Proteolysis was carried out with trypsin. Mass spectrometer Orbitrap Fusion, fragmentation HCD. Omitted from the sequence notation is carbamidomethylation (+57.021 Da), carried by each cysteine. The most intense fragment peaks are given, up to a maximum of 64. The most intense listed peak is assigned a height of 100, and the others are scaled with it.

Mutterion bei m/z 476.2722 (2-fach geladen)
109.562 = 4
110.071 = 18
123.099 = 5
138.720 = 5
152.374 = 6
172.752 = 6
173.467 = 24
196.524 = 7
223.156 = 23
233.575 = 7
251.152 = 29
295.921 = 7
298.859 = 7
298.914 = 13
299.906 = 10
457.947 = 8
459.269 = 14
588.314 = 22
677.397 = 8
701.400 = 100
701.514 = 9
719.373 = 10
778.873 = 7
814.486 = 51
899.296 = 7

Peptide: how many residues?
8 residues.

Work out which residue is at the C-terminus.
Arginine (R).

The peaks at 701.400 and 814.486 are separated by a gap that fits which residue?
The step is 113.086; leucine or isoleucine (L/I) has residue mass 113.084 and matches it.

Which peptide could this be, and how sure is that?
HLIENVAR
Assignment confidence: almost certain, 99%

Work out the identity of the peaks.
701.40: y6 | 814.49: y7 | 251.15: b2 | 223.16: a2 | 588.31: y5 | 110.07: Imm-H | 459.27: y4

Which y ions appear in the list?
y4, y5, y6 and y7.

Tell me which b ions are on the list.
b2.